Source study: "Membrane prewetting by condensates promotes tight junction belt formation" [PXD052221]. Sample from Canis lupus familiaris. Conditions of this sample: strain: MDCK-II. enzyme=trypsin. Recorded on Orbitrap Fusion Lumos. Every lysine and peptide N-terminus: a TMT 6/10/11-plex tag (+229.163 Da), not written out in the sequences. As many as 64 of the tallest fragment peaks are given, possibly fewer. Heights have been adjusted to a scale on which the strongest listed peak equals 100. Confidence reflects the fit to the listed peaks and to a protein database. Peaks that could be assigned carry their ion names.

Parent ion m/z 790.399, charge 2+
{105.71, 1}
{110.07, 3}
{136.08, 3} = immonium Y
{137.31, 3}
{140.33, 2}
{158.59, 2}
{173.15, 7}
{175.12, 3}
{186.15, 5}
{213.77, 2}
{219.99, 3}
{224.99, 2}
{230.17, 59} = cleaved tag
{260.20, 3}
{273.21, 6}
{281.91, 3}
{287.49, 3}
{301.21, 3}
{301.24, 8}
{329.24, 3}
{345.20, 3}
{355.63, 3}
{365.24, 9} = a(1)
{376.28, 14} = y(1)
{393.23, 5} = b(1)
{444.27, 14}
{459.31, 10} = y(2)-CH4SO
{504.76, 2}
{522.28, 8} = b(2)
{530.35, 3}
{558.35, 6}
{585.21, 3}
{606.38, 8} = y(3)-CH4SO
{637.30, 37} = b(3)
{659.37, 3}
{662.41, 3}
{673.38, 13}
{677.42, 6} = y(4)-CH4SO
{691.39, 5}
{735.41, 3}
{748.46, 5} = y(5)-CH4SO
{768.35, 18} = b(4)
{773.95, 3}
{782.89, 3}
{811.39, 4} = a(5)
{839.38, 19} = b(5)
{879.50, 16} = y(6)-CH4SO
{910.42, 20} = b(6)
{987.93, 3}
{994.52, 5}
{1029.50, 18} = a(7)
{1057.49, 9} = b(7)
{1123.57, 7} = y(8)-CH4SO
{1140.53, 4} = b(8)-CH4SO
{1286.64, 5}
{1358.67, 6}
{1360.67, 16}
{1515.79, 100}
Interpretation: YEDMAAFM(ox)K
Confidence: confident
Formula: C65[13C]8H112N12[15N]2O20S2
Matched intensity: 51%
Cleavages seen: 8 of 8
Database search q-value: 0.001
Protein match: Stratifin (SFN, A0A8C0N3J1)
Location: 19-27
Taxon: Canis lupus